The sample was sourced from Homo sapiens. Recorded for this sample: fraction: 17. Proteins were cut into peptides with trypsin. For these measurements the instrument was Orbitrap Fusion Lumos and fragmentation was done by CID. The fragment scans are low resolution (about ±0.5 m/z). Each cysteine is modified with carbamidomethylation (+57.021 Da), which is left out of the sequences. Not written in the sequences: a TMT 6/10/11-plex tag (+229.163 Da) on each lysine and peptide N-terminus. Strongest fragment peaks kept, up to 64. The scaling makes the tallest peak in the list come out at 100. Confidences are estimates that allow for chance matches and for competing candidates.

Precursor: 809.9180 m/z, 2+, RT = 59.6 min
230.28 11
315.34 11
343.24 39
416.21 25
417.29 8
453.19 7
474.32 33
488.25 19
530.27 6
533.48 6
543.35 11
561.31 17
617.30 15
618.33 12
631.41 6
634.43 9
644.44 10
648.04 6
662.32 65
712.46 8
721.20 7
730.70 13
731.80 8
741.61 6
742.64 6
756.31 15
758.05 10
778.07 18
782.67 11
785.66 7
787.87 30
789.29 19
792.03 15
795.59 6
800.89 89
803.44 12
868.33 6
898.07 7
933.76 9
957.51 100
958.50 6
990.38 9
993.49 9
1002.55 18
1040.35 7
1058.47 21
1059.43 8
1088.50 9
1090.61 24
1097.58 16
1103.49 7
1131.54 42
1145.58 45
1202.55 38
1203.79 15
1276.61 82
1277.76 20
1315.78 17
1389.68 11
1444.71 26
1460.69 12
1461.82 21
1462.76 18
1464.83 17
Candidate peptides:
#1 IMSTPGGEEAIER | confident
Theoretical neutral mass: 1617.8235 Da; Share of listed intensity explained: 64%; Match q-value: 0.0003; Protein: Kinesin-like protein KIF1B (KIF1B, O60333); Taxon: Homo sapiens; Neutral mass: 1617.821 Da
Peak annotations:
  488.25 y4+
  617.30 y5+
  803.44 y7+
  957.51 y9+
  1058.47 y10+
  1145.58 y11+
  1276.61 y12+
  343.24 b1+
  474.32 b2+
  561.31 b3+
  662.32 b4+
  1002.55 b8+
  1131.54 b9+
  1202.55 b10+
  1315.78 b11+
  1444.71 b12+
  1040.35 y10-H2O+
  543.35 b3-H2O+
  644.44 b4-H2O+
  315.34 a1+
  533.48 a3+
  634.43 a4+
  1103.49 a9+
  800.89 parent-H2O++
  958.50 y9+ 13C
  1059.43 y10+ 13C
  1277.76 y12+ 13C